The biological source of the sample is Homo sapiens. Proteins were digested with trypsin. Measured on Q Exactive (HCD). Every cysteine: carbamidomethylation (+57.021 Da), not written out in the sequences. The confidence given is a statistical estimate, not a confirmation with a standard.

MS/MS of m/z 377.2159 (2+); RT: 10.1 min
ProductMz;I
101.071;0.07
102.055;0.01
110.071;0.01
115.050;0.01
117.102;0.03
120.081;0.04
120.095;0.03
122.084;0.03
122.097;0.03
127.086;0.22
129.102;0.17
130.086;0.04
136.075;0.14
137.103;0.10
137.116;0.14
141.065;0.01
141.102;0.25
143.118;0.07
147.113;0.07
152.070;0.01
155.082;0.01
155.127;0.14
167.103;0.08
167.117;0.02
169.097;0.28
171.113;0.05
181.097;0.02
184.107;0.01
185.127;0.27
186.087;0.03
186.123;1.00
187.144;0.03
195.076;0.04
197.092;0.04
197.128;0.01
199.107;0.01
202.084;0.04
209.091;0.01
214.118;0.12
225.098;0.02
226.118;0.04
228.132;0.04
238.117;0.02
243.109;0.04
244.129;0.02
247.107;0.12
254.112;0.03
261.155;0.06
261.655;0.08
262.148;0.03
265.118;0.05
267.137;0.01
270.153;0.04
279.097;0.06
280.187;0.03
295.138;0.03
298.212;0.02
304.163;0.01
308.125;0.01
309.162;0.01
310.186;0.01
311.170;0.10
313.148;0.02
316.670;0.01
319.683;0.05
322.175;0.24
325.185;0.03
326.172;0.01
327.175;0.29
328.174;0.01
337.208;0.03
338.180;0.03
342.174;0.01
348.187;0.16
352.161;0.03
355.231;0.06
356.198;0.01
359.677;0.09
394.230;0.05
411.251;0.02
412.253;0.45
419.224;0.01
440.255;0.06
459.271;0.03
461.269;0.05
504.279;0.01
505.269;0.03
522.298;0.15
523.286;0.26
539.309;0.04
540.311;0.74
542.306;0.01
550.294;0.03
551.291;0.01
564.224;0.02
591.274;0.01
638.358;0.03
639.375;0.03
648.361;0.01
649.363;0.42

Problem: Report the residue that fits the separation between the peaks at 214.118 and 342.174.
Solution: They sit 128.056 apart, and that matches glutamine (Q) (residue mass 128.059).

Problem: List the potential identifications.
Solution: NVQGGIR[Label:13C(6)15N(4)]
Conf.: 0.99

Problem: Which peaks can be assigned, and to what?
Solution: imm(Q) = 101.07, y1-18 = 167.12, y1 = 185.13, a2 = 186.12, b2-17 = 197.09, b2 = 214.12, int(GGI) = 228.13, int(QGG) = 243.11, y5-17^2 = 262.15, y2 = 298.21, b3 = 342.17, y3 = 355.23, y4 = 412.25, y5-17 = 523.29, y5 = 540.31, b6-18 = 551.29, y6 = 639.38

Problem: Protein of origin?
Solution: DNA-directed RNA polymerase I subunit RPA2 (POLR1B, Q9H9Y6), residues 1030 to 1036.

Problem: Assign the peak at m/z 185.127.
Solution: It is y1 at m/z 185.127: the last residue (R), charge 1+.

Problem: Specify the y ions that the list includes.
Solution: y1, y2, y3, y4, y5 and y6.

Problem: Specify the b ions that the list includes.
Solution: b2 and b3.